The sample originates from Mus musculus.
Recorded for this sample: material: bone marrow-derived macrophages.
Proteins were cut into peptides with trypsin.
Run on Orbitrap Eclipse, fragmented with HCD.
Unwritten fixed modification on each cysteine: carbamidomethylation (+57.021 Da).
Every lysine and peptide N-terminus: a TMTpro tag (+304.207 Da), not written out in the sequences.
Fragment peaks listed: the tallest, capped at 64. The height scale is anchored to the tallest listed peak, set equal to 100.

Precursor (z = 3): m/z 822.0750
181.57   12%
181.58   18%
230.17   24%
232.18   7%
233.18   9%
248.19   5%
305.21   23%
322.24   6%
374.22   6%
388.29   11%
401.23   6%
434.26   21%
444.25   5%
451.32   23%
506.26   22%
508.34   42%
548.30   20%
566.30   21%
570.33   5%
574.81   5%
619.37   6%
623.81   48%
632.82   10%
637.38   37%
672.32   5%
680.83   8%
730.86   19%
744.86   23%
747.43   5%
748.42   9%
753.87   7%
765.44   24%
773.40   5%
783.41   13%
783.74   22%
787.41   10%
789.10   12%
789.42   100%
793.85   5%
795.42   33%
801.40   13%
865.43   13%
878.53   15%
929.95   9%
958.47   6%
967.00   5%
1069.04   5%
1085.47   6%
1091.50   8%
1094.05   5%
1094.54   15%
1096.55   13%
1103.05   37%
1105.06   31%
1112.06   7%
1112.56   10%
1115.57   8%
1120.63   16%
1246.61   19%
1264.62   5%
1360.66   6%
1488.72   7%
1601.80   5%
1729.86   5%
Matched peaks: {"451.32": "y1", "508.34": "y2", "637.38": "y3", "765.44": "y4", "878.53": "y5", "1120.63": "y7", "434.26": "b1", "548.30": "b2", "401.23": "b4(2+)", "793.85": "b10(2+)", "619.37": "y3-18", "747.43": "y4-18", "748.42": "y4-17", "374.22": "y4-18(2+)", "967.00": "y14-98(2+)", "566.30": "b7-98(2+)", "1246.61": "b8-98", "623.81": "b8-98(2+)", "1360.66": "b9-98", "680.83": "b9-98(2+)", "1488.72": "b10-98", "744.86": "b10-98(2+)", "1601.80": "b11-98", "801.40": "b11-98(2+)", "1729.86": "b12-98", "865.43": "b12-98(2+)", "929.95": "b13-98(2+)", "958.47": "b14-98(2+)", "789.42": "precursor-98(3+)", "305.21": "tag ion"}
Top hit: ENPRNFS(+79.97)DNQLQEGK
Assignment confidence: 0.99
Modifications: phosphorylation on S7
Molecular formula: C89[13C]14H165N26[15N]4O37P
Calculated monoisotopic mass: 2463.2041 Da
Error: -0.4 ppm
Matched intensity: 57%
Backbone bonds with an ion: 9 of 14
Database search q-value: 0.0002
Observed mass: 2463.203 Da